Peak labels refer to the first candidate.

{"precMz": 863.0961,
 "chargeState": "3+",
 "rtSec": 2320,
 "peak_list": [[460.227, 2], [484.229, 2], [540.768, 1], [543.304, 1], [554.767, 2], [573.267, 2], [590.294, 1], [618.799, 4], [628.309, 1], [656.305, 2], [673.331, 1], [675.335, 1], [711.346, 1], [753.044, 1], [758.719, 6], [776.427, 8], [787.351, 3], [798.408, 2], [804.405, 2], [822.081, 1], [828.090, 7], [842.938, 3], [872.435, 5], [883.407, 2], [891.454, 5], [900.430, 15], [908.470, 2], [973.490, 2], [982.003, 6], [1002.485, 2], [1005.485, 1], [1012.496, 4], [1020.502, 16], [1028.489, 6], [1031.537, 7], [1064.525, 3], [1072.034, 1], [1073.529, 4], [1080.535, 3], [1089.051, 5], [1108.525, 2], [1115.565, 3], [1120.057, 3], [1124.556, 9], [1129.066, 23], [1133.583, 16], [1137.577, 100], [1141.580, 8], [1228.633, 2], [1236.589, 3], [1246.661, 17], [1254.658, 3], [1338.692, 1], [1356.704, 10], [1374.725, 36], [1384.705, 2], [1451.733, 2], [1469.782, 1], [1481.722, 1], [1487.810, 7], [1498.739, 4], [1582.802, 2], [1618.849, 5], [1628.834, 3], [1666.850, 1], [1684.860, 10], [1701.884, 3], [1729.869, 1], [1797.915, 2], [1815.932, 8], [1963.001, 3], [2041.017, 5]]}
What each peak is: 776.427 y7 | 891.454 y8 | 1020.502 y9 | 1133.583 y10 | 1246.661 y11 | 1374.725 y12 | 1487.810 y13 | 1618.849 y14 | 1120.057 b19^2 | 1002.485 y9-H2O | 1115.565 y10-H2O | 1356.704 y12-H2O | 573.267 int. PDVFN
Proposed peptides:
* [Carbamidomethyl]-AHPDVFNMMLQILEDGRLTDSK | 0.25
* AHPDVFNM[Carbamidomethyl]MLQILEDGRLTDSK | 0.05
The doubt is over which residue is modified.
Precursor neutral mass: 2586.266 Da

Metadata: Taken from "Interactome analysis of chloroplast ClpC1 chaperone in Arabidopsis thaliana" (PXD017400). The specimen is from Arabidopsis thaliana. Conditions of this sample: material: rosette leaf, StrepTactin affinity eluate. The digest was prepared with trypsin. Run on Q Exactive.